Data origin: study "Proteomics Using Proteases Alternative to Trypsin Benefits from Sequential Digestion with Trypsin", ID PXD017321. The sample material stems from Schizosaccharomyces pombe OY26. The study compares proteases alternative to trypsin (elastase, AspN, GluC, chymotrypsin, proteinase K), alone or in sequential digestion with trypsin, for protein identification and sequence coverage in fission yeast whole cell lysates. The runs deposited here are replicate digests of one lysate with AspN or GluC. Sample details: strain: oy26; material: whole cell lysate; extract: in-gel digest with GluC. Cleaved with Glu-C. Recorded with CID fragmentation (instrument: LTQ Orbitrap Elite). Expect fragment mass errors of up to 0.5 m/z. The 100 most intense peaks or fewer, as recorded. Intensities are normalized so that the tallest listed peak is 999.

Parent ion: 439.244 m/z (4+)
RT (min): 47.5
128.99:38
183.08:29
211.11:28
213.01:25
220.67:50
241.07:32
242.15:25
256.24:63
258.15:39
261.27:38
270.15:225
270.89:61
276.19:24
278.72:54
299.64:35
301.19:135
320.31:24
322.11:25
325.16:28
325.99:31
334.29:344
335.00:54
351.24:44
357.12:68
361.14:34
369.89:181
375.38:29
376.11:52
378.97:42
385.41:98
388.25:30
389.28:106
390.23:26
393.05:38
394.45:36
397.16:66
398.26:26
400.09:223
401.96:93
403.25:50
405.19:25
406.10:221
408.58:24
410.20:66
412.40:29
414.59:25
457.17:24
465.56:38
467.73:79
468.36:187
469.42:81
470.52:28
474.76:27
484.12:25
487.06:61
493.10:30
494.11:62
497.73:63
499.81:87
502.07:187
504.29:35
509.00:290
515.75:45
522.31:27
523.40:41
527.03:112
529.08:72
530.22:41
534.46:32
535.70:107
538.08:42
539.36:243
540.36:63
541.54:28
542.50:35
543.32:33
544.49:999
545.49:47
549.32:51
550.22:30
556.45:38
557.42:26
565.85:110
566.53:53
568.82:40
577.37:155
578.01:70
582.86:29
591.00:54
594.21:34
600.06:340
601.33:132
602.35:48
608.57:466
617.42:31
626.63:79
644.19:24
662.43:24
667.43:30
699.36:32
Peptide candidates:
1) TRPLAQASRATPDIKE (0.99)
Mods: none
Monoisotopic mass: 1752.9482 Da
Cleavages seen: 9 of 15
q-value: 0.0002
Protein match: HMG box-containing protein C28F2.11 (SPBC28F2.11, Q9USU7)
Protein positions: 227-242
Species: Schizosaccharomyces pombe
Order not shown by the fragments: T1-L4, S8-A10, K15-E16
Labelled peaks: 270.15 = b5 2+, 276.19 = y2, 301.19 = y5 2+, 334.29 = b6 2+, 369.89 = b7 2+, 385.41 = b11 3+, 389.28 = y3, 390.23 = y3 isotope, 406.10 = y11 3+, 468.36 = b4, 499.81 = y14 3+ or y9-H2O 2+, 504.29 = y4, 509.00 = y9 2+, 527.03 = b10 2+, 539.36 = b5, 540.36 = b5 isotope, 544.49 = y10 2+, 577.37 = b11 2+, 601.33 = y5, 602.35 = y5 isotope, 608.57 = y11 2+, 667.43 = b6